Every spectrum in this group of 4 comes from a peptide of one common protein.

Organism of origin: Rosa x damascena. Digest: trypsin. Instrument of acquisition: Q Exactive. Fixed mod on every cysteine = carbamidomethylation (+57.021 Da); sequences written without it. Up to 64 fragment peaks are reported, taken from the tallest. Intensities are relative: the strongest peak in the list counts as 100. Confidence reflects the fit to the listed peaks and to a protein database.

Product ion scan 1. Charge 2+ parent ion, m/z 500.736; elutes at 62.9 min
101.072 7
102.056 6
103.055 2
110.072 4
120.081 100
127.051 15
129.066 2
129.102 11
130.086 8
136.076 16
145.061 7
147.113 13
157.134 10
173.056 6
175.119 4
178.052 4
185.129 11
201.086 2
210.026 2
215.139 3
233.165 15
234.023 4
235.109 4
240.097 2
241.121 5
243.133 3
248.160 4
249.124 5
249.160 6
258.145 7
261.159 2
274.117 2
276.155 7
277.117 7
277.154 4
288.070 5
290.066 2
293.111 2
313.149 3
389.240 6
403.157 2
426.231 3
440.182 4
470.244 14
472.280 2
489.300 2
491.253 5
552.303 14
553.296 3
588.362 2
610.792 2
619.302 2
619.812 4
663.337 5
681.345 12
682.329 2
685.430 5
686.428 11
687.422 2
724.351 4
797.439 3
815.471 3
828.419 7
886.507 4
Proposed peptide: GDFEYLEK [confident, 99%]
Matched peaks:
101.072 7 ?
102.056 6 Imm-E
103.055 2 ?
110.072 4 ?
120.081 100 Imm-F
127.051 15 ?
129.066 2 ?
129.102 11 y1-H2O
130.086 8 y1-NH3
136.076 16 Imm-Y
145.061 7 a2
147.113 13 y1
157.134 10 ?
173.056 6 b2
175.119 4 ?
178.052 4 ?
185.129 11 ?
201.086 2 ?
210.026 2 ?
215.139 3 int. LE-CO
233.165 15 ?
234.023 4 ?
235.109 4 ?
240.097 2 ?
241.121 5 ?
243.133 3 int. LE
248.160 4 ?
249.124 5 int. FE-CO
249.160 6 int. YL-CO
258.145 7 y2-H2O
261.159 2 ?
274.117 2 ?
276.155 7 y2
277.117 7 int. FE
277.154 4 int. YL
288.070 5 ?
290.066 2 ?
293.111 2 int. EY
313.149 3 ?
389.240 6 y3
403.157 2 ?
426.231 3 ?
440.182 4 int. FEY
470.244 14 ?
472.280 2 ?
489.300 2 ?
491.253 5 ?
552.303 14 y4
553.296 3 ?
588.362 2 ?
610.792 2 ?
619.302 2 ?
619.812 4 ?
663.337 5 y5-H2O
681.345 12 y5
682.329 2 ?
685.430 5 ?
686.428 11 ?
687.422 2 ?
724.351 4 ?
797.439 3 ?
815.471 3 ?
828.419 7 y6
886.507 4 ?

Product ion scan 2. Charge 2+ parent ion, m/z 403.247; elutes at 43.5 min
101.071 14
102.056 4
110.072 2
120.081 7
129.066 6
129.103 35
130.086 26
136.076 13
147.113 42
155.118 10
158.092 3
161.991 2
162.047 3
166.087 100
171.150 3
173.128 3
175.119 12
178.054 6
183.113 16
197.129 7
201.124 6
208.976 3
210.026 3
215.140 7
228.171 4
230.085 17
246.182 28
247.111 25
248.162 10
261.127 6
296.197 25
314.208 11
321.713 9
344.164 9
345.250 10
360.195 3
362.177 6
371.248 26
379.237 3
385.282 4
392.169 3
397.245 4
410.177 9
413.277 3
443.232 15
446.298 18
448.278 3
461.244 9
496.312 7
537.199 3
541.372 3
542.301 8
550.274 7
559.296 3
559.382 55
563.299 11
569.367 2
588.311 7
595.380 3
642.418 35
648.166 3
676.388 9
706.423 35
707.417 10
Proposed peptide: VM(+15.99)LTVVK [confident, 99%]
Matched peaks:
101.071 14 ?
102.056 4 ?
110.072 2 ?
120.081 7 ?
129.066 6 ?
129.103 35 y1-H2O
130.086 26 y1-NH3
136.076 13 ?
147.113 42 y1
155.118 10 ?
158.092 3 ?
161.991 2 ?
162.047 3 ?
166.087 100 ?
171.150 3 ?
173.128 3 ?
175.119 12 ?
178.054 6 ?
183.113 16 b2-CH4SO
197.129 7 ?
201.124 6 ?
208.976 3 ?
210.026 3 ?
215.140 7 y4-NH3++
228.171 4 y2-H2O
230.085 17 ?
246.182 28 y2
247.111 25 b2
248.162 10 ?
261.127 6 ?
296.197 25 b3-CH4SO
314.208 11 int. LTV
321.713 9 ?
344.164 9 int. M(+15.99)LT-H2O
345.250 10 y3
360.195 3 b3
362.177 6 int. M(+15.99)LT
371.248 26 p-CH4SO++
379.237 3 ?
385.282 4 ?
392.169 3 ?
397.245 4 b4-CH4SO
410.177 9 ?
413.277 3 int. LTVV
443.232 15 b4-H2O
446.298 18 y4
448.278 3 ?
461.244 9 b4
496.312 7 b5-CH4SO
537.199 3 ?
541.372 3 y5-H2O
542.301 8 b5-H2O
550.274 7 ?
559.296 3 ?
559.382 55 y5
563.299 11 ?
569.367 2 ?
588.311 7 ?
595.380 3 b6-CH4SO
642.418 35 y6-CH4SO
648.166 3 ?
676.388 9 ?
706.423 35 y6
707.417 10 ?

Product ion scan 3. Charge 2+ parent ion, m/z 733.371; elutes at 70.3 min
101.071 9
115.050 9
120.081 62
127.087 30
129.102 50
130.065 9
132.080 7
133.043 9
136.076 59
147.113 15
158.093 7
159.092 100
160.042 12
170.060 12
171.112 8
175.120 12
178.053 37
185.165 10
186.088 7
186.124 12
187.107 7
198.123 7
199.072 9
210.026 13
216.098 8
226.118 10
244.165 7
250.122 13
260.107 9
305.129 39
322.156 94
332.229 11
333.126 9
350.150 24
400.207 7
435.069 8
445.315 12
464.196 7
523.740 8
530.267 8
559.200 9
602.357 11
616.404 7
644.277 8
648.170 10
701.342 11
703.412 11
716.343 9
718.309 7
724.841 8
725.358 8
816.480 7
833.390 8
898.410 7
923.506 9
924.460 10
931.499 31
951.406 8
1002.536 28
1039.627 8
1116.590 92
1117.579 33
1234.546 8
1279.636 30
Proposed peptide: WYNADEEILGKK [confident, 99%]
Matched peaks:
101.071 9 ?
115.050 9 ?
120.081 62 ?
127.087 30 ?
129.102 50 y1-H2O
130.065 9 ?
132.080 7 ?
133.043 9 ?
136.076 59 Imm-Y
147.113 15 y1
158.093 7 int. NA-CO
159.092 100 Imm-W
160.042 12 ?
170.060 12 ?
171.112 8 int. LG
175.120 12 ?
178.053 37 ?
185.165 10 ?
186.088 7 int. NA
186.124 12 int. GK
187.107 7 ?
198.123 7 ?
199.072 9 ?
210.026 13 ?
216.098 8 ?
226.118 10 ?
244.165 7 ?
250.122 13 ?
260.107 9 ?
305.129 39 ?
322.156 94 a2
332.229 11 y3
333.126 9 ?
350.150 24 b2
400.207 7 ?
435.069 8 ?
445.315 12 y4
464.196 7 b3
523.740 8 ?
530.267 8 ?
559.200 9 ?
602.357 11 ?
616.404 7 ?
644.277 8 ?
648.170 10 ?
701.342 11 ?
703.412 11 ?
716.343 9 ?
718.309 7 ?
724.841 8 ?
725.358 8 ?
816.480 7 y7
833.390 8 ?
898.410 7 ?
923.506 9 ?
924.460 10 ?
931.499 31 y8
951.406 8 ?
1002.536 28 y9
1039.627 8 ?
1116.590 92 y10
1117.579 33 ?
1234.546 8 ?
1279.636 30 y11

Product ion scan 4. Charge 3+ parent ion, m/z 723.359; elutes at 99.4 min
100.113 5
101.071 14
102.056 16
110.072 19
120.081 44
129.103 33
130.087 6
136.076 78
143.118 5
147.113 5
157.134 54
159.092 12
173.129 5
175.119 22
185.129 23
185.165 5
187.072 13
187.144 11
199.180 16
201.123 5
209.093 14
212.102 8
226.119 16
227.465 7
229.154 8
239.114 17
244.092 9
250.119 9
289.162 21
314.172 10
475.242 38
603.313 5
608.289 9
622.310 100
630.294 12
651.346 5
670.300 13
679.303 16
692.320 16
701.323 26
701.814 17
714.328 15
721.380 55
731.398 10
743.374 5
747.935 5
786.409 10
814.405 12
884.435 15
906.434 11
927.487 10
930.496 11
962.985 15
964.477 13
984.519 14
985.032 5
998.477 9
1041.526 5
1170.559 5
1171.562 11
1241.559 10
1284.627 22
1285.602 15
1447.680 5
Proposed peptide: AIEVTHYLGGENYVFWGGR [confident, 99%]
Matched peaks:
100.113 5 ?
101.071 14 ?
102.056 16 Imm-E
110.072 19 Imm-H
120.081 44 Imm-F
129.103 33 ?
130.087 6 ?
136.076 78 Imm-Y
143.118 5 ?
147.113 5 ?
157.134 54 a2
159.092 12 Imm-W
173.129 5 int. VT-CO
175.119 22 y1
185.129 23 b2
185.165 5 ?
187.072 13 int. GE
187.144 11 ?
199.180 16 ?
201.123 5 int. VT
209.093 14 ?
212.102 8 ?
226.119 16 ?
227.465 7 ?
229.154 8 ?
239.114 17 int. TH
244.092 9 int. EN
250.119 9 ?
289.162 21 y3
314.172 10 b3
475.242 38 y4
603.313 5 ?
608.289 9 ?
622.310 100 y5
630.294 12 ?
651.346 5 b6
670.300 13 ?
679.303 16 ?
692.320 16 ?
701.323 26 ?
701.814 17 ?
714.328 15 ?
721.380 55 y6
731.398 10 ?
743.374 5 ?
747.935 5 ?
786.409 10 a7
814.405 12 b7
884.435 15 y7
906.434 11 ?
927.487 10 b8
930.496 11 ?
962.985 15 ?
964.477 13 ?
984.519 14 b9
985.032 5 ?
998.477 9 y8
1041.526 5 b10
1170.559 5 b11
1171.562 11 ?
1241.559 10 y11
1284.627 22 b12
1285.602 15 ?
1447.680 5 b13

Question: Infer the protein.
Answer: Xylose isomerase (RchiOBHm_Chr4g0403601, A0A2P6QTL4, Rosa chinensis).

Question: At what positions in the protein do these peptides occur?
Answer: WYNADEEILGKK (70-81), AIEVTHYLGGENYVFWGGR (216-234), VMLTVVK (364-370), GDFEYLEK (446-453).

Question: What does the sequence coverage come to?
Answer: The protein has 479 residues and they cover 46 of them (10%).